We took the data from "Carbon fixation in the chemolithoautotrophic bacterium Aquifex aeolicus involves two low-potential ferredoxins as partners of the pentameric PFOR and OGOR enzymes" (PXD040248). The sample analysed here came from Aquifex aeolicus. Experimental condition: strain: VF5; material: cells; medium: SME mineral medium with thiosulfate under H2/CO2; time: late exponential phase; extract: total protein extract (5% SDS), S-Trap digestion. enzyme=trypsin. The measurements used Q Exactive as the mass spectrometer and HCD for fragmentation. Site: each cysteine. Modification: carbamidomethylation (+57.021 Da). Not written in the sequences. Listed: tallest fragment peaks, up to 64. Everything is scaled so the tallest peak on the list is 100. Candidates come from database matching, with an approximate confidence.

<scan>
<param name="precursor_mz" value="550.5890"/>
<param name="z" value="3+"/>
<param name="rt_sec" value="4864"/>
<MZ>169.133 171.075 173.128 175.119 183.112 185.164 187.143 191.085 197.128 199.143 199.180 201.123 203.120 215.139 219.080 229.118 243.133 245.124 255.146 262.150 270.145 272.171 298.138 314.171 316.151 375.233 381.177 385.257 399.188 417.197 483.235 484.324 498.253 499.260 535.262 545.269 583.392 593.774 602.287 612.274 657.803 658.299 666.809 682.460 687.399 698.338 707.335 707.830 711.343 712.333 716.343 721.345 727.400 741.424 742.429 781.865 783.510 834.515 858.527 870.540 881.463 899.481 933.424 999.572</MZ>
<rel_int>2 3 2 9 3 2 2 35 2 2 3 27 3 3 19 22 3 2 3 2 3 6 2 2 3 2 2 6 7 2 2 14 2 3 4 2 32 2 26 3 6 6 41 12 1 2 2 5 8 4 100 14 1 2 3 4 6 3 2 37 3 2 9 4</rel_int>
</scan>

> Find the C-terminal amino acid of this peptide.
R (arginine).

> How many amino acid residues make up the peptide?
Residues: 13.

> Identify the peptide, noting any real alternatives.
SMVENRPDWCISR
Confidence: 99%

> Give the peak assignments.
int. IS-CO (173.128); y1 (175.119); int. IS-H2O (183.112); a2 (191.085); int. IS (201.123); b2 (219.080); y2-NH3 (245.124); y2 (262.150); y3 (375.233); b7-NH3^2 (399.188); int. NRPD (483.235); int. VENR (499.260); y4 (535.262); y8^2 (545.269); y9-NH3^2 (593.774); y9^2 (602.287); y10-H2O^2 (657.803); y10-NH3^2 (658.299); y10^2 (666.809); y11-H2O^2 (707.335); y11-NH3^2 (707.830); y11^2 (716.343); y5 (721.345); y12^2 (781.865); y7 (933.424)
Probable co-eluting peptide: VESTVVVIPR, charge 2, m/z 549.83; its peaks: b2 (229.118); y2 (272.171); b3 (316.151); y3 (385.257); b4 (417.197); y4 (484.324); y5 (583.392); y6 (682.460); y7 (783.510); y8 (870.540)